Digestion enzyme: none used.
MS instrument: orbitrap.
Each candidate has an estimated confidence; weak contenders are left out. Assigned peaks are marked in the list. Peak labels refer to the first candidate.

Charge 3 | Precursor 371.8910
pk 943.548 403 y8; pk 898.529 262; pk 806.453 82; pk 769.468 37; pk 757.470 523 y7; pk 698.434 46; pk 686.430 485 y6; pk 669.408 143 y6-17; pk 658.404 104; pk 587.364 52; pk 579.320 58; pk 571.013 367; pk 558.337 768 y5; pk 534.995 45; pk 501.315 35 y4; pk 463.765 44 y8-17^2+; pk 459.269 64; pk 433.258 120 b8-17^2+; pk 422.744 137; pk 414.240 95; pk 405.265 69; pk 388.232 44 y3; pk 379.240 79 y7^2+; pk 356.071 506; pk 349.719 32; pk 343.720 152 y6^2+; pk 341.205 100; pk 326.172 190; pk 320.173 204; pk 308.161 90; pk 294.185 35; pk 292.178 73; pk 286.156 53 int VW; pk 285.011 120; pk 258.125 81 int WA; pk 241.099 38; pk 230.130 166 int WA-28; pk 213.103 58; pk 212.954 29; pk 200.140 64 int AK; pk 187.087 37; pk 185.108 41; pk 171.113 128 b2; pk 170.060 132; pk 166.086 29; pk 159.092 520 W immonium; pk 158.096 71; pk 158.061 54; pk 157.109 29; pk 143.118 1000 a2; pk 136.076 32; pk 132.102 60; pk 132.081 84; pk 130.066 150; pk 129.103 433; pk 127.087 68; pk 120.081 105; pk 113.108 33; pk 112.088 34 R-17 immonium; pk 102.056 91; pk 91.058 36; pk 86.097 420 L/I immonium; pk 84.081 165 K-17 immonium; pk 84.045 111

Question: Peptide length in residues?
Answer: Number of residues: 10.

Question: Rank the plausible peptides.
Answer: {"AVWAKGIRNV": 0.99}

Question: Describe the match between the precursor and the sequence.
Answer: Compared with the calculated m/z (371.8891), the error amounts to +5.1 ppm.

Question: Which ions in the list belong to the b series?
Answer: b2.

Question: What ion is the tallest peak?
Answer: The peak at m/z 143.118 is assigned to a2, which represents the first 2 residues (AV), charge 1+, minus CO.

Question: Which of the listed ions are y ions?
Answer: y3, y4, y5, y6, y7 and y8.